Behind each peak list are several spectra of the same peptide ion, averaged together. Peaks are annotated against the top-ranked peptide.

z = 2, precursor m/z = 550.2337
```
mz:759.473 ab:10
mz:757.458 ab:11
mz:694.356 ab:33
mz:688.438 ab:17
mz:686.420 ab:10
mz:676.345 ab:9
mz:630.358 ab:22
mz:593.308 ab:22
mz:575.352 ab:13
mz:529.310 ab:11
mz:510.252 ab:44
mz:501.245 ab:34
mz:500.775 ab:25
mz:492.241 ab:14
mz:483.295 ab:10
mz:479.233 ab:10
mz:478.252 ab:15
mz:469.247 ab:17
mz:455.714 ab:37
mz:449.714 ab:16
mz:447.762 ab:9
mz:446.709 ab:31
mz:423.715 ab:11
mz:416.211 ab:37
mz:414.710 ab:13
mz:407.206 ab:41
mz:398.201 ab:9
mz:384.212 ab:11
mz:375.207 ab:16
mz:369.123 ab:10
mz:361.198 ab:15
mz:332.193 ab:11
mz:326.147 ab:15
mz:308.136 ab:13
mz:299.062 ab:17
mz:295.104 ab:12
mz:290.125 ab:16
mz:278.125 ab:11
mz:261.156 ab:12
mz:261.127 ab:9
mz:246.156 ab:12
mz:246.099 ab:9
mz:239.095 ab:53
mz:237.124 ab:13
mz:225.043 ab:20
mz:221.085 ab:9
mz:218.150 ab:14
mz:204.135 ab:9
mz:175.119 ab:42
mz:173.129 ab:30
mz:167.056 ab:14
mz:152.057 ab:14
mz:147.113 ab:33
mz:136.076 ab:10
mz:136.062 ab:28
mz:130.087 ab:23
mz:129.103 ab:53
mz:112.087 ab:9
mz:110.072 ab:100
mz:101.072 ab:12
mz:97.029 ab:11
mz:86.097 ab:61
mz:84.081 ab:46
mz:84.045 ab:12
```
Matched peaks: 110.07: H immonium | 86.10: L/I immonium | 175.12: y1 | 407.21: y7-H2O^2 | 416.21: y7^2 | 501.25: parent-H3PO4^2 | 694.36: y6 | 630.36: y6-CH4SO | 593.31: y5 | 326.15: int HTS | 308.14: b3-H3PO4 | 246.16: y2 | 384.21: y7-CH4SO^2 | 529.31: y5-CH4SO | 676.35: y6-H2O | 112.09: R-NH3 immonium
Suggested sequence: TS[Phospho]HTSIM[Oxidation]AR, 0.45; alternatively T[Phospho]SHTSIM[Oxidation]AR, 0.40; alternatively TSHT[Phospho]SIM[Oxidation]AR, 0.10
The fragments leave the site open.
Organism: Escherichia coli

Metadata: Sampled organism(s): Escherichia coli. Frag. method: HCD.